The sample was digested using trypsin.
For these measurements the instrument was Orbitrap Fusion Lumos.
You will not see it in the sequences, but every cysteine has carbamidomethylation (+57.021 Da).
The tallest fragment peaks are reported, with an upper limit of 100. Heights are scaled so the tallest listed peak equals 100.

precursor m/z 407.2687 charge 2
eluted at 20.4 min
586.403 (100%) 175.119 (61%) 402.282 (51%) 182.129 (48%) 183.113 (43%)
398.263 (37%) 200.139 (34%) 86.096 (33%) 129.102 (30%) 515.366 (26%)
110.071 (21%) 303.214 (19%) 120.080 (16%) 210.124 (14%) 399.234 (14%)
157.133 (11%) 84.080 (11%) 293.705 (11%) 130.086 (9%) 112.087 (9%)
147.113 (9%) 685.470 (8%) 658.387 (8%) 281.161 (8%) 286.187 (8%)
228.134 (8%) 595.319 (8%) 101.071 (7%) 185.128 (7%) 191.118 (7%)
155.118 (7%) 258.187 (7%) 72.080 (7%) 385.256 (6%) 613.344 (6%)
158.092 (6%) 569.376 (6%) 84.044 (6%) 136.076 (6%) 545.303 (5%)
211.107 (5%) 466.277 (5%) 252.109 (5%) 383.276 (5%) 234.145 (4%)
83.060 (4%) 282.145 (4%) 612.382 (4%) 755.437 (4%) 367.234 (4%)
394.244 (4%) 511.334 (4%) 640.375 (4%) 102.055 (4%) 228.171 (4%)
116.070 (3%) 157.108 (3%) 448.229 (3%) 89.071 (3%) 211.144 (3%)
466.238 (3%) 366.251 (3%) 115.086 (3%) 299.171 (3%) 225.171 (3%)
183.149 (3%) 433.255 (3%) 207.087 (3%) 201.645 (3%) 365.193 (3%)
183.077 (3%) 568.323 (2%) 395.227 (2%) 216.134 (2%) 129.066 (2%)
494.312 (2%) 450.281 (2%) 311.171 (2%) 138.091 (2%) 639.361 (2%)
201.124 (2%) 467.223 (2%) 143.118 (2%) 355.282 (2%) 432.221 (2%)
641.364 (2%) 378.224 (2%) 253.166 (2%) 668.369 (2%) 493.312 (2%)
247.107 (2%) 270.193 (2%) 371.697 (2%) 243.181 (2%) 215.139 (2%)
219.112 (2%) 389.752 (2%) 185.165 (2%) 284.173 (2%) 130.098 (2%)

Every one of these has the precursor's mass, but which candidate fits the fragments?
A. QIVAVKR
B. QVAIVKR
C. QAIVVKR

B (QVAIVKR). Matching the b and y ions to the spectrum gives 4 for A, 10 for B and 4 for C.

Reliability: 99%
Assignments: y1 175.12, y2 303.21, y3 402.28, y4 515.37, y4++ 258.19, y5 586.40, y5++ 293.71, y6 685.47, b2 228.13, b3 299.17, y1-H2O 157.11, y1-NH3 158.09, y2-NH3 286.19, y3-NH3 385.26, y5-NH3 569.38, b2-H2O 210.12, b2-NH3 211.11, b3-H2O 281.16, b3-NH3 282.15, b4-H2O 394.24, b4-NH3 395.23, b5-H2O 493.31, a1 101.07, a2 200.14, p-H2O++ 398.26, internal AI-CO 157.13, internal AI 185.13, internal VK 228.17, immonium V 72.08, immonium Q-NH3 84.04, immonium K-NH3 84.08, immonium L/I 86.10, immonium R-NH3 112.09